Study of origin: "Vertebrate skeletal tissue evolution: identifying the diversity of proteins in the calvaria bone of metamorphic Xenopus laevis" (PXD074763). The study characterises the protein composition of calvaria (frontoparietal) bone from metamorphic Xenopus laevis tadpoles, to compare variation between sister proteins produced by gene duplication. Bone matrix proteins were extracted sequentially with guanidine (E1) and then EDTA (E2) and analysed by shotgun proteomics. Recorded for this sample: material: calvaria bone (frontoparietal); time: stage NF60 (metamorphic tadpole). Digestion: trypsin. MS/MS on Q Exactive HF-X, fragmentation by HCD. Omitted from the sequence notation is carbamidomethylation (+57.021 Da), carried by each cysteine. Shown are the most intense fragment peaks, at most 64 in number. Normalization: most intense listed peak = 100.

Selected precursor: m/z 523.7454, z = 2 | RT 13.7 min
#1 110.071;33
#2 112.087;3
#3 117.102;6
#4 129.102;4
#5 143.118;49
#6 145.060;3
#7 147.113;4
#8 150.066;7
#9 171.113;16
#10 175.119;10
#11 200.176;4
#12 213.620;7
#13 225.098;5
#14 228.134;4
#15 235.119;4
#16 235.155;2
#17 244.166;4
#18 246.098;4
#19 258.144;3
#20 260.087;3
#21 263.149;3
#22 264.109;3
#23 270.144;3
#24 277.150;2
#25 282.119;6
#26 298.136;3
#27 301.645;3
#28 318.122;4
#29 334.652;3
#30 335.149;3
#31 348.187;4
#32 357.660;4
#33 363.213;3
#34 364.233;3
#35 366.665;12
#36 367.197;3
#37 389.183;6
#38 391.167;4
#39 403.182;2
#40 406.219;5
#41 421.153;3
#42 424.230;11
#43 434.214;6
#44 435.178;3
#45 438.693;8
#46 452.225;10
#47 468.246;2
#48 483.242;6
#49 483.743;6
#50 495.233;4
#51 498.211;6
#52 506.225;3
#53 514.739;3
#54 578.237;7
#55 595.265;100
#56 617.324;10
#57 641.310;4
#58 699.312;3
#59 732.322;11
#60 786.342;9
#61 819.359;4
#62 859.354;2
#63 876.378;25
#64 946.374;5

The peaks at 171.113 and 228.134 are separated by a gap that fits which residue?
Observed 57.021, residue mass 57.021, matched to glycine (G).

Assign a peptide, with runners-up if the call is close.
* GLGSHPYCR (99%)

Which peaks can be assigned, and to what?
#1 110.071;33 Imm-H
#2 112.087;3 Imm-R-NH3
#3 117.102;6 ?
#4 129.102;4 ?
#5 143.118;49 a2
#6 145.060;3 int GS
#7 147.113;4 ?
#8 150.066;7 ?
#9 171.113;16 b2
#10 175.119;10 y1
#11 200.176;4 ?
#12 213.620;7 ?
#13 225.098;5 int SH
#14 228.134;4 b3
#15 235.119;4 int HP
#16 235.155;2 ?
#17 244.166;4 ?
#18 246.098;4 ?
#19 258.144;3 int LGS
#20 260.087;3 ?
#21 263.149;3 ?
#22 264.109;3 int GSH-H2O
#23 270.144;3 ?
#24 277.150;2 ?
#25 282.119;6 int GSH
#26 298.136;3 y4^2
#27 301.645;3 ?
#28 318.122;4 y2-NH3
#29 334.652;3 ?
#30 335.149;3 y2
#31 348.187;4 ?
#32 357.660;4 ?
#33 363.213;3 ?
#34 364.233;3 ?
#35 366.665;12 y5^2
#36 367.197;3 ?
#37 389.183;6 ?
#38 391.167;4 ?
#39 403.182;2 ?
#40 406.219;5 ?
#41 421.153;3 int PYC
#42 424.230;11 a5
#43 434.214;6 b5-H2O
#44 435.178;3 ?
#45 438.693;8 y7^2
#46 452.225;10 b5
#47 468.246;2 ?
#48 483.242;6 ?
#49 483.743;6 ?
#50 495.233;4 y8^2
#51 498.211;6 y3
#52 506.225;3 ?
#53 514.739;3 precursor-H2O^2
#54 578.237;7 y4-NH3
#55 595.265;100 y4
#56 617.324;10 ?
#57 641.310;4 ?
#58 699.312;3 ?
#59 732.322;11 y5
#60 786.342;9 ?
#61 819.359;4 y6
#62 859.354;2 y7-NH3
#63 876.378;25 y7
#64 946.374;5 ?
Likely interfering peptide: VCSCATGYK (2+), giving y1 = 147.113 | y3 = 367.197 | y4 = 468.246 | y6 = 699.312 | y7 = 786.342 | y8 = 946.374